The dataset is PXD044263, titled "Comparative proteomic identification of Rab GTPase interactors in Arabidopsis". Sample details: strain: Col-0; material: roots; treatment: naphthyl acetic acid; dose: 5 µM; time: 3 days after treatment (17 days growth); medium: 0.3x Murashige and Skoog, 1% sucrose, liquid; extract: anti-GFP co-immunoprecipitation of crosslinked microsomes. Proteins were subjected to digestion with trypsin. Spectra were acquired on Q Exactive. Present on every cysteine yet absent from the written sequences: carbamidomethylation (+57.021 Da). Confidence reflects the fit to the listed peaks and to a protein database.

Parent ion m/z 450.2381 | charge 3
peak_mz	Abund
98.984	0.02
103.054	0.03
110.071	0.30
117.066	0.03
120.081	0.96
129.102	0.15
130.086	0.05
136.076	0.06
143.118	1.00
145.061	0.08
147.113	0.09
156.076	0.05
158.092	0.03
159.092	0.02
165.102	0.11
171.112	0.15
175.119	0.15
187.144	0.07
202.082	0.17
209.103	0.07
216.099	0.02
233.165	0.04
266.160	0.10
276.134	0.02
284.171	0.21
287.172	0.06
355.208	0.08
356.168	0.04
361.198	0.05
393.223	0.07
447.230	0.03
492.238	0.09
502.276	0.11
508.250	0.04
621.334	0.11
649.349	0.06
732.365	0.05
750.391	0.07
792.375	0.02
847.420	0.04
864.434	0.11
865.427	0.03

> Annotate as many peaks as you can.
immonium H = 110.071; internal SG-CO = 117.066; immonium F = 120.081; y1-H2O = 129.102; y1-NH3 = 130.086; a2 = 143.118; internal SG = 145.061; y1 = 147.113; b2 = 171.112; internal SGG = 202.082; internal AH = 209.103; internal NT = 216.099; y2-H2O = 266.160; y2 = 284.171; y3 = 355.208; internal FAH = 356.168; y4 = 502.276; y5 = 649.349; y6 = 750.391; y7 = 864.434

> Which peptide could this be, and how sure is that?
GLSGGINTFFAHK
Confidence: 0.99